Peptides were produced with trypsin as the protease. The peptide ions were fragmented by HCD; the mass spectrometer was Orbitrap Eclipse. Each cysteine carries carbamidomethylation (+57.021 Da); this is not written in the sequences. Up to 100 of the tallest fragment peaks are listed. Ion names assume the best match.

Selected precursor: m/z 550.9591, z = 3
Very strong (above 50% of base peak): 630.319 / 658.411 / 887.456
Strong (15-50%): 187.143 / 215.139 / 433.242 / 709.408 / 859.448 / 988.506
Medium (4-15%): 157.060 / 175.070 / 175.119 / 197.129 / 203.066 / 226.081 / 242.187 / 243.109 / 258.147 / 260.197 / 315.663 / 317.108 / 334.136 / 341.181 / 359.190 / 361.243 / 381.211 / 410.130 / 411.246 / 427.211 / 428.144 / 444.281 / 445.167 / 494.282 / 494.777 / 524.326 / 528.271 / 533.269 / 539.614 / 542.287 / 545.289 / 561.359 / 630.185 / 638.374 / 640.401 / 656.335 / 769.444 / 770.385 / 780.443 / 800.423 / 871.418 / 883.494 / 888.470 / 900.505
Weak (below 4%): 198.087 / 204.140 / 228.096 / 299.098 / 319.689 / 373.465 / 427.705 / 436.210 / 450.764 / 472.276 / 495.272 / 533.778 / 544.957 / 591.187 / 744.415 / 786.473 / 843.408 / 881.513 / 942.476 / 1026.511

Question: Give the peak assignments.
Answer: y(1) 175.119, y(5)++ 319.689, y(3) 411.246, b(7)-H2O++ 427.211, b(7)-NH3++ 427.705, b(7)++ 436.210, y(4) 524.326, b(4) 528.271, precursor-H2O+++ 544.957, precursor-NH3+++ 545.289, y(5) 638.374, b(5) 656.335, y(6) 709.408, b(6) 770.385, y(7) 780.443, b(7) 871.418, y(8) 881.513, b(8) 942.476

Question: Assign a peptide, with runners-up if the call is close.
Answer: ERELQNTAANLHVR, 99%

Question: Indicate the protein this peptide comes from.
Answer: Secretory carrier-associated membrane protein (Scamp2, A0A061I9E0), residues 103 to 116 (shared; other genes: 1).